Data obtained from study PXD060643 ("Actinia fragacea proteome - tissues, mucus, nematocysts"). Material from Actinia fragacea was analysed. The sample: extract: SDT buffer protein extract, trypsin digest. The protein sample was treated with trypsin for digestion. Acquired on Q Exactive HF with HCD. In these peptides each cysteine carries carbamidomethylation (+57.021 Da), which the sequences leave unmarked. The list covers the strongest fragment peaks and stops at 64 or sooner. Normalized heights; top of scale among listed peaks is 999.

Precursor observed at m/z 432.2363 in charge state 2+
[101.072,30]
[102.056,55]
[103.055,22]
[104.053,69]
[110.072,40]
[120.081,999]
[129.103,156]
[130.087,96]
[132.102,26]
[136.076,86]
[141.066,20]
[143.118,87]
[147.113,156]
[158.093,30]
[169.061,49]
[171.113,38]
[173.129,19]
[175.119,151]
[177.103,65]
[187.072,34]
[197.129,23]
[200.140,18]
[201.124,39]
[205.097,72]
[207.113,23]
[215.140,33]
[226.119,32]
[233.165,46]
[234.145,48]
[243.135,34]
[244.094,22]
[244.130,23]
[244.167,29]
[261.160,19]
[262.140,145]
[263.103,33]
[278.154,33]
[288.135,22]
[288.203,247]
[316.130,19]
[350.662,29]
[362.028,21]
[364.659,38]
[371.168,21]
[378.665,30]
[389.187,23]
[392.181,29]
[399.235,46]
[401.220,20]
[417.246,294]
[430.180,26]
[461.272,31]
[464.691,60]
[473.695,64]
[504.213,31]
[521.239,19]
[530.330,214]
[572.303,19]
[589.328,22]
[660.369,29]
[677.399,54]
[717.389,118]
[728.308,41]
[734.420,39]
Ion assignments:
175.119 y1
288.203 y2
417.246 y3
530.330 y4
677.399 y5
734.420 y6
187.072 b2
158.093 y1-NH3
399.235 y3-H2O
660.369 y5-NH3
717.389 y6-NH3
169.061 b2-H2O
316.130 b3-H2O
102.056 a1
177.103 internal-GF-CO
205.097 internal-GF
215.140 internal-LE-CO
233.165 internal-FL-CO
243.135 internal-LE
261.160 internal-FL
120.081 immonium F
Likeliest peptide: EGFLEIR
Est. probability: 0.99
Modified residues: none
Error: +3.7 ppm
Intensity explained: 59%
Bond coverage: 6 of 6
From protein: Hemicentin-2-like (LOC116300647, A0A6P8IFA8)
Measured neutral mass: 862.458 Da